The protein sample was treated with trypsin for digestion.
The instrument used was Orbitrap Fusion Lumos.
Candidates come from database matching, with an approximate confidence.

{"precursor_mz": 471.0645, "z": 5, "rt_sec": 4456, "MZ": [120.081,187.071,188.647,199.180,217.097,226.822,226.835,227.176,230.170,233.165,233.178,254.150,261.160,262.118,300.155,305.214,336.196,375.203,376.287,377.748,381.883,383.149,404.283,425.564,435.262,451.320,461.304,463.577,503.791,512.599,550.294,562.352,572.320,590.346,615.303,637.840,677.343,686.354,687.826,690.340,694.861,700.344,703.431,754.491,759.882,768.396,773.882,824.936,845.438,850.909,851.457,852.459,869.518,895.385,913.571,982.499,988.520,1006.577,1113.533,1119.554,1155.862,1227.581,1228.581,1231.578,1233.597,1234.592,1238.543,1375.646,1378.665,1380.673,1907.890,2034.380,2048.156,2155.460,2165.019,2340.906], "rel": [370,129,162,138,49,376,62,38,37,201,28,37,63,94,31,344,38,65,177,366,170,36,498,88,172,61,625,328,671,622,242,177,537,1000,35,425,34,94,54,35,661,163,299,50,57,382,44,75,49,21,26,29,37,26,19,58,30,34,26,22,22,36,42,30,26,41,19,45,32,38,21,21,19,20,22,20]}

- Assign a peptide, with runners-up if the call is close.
  [TMTpro]-VGELLFNMHHDFK[TMTpro]R (prob. 0.99)

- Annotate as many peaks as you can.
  {"754.491": "y3", "377.748": "y3²⁺", "869.518": "y4", "435.262": "y4²⁺", "1006.577": "y5", "503.791": "y5²⁺", "336.196": "y5³⁺", "572.320": "y6²⁺", "381.883": "y6³⁺", "637.840": "y7²⁺", "425.564": "y7³⁺", "694.861": "y8²⁺", "463.577": "y8³⁺", "768.396": "y9²⁺", "512.599": "y9³⁺", "824.936": "y10²⁺", "550.294": "y10³⁺", "404.283": "b1", "461.304": "b2", "590.346": "b3", "703.431": "b4", "686.354": "y8-NH3²⁺", "759.882": "y9-NH3²⁺", "376.287": "a1", "562.352": "a3", "187.071": "GE internal", "199.180": "LL-CO internal", "227.176": "LL internal", "233.165": "LF-CO internal", "261.160": "LF internal", "262.118": "FN internal", "300.155": "GEL internal", "375.203": "LFN internal", "383.149": "NMH internal", "120.081": "Imm-F", "305.214": "cleaved tag"}

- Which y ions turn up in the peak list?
  y3, y4, y5, y6, y7, y8, y9 and y10.

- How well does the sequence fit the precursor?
  The calculated m/z is 471.0646, so the error is -0.2 ppm.

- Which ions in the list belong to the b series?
  b1, b2, b3 and b4.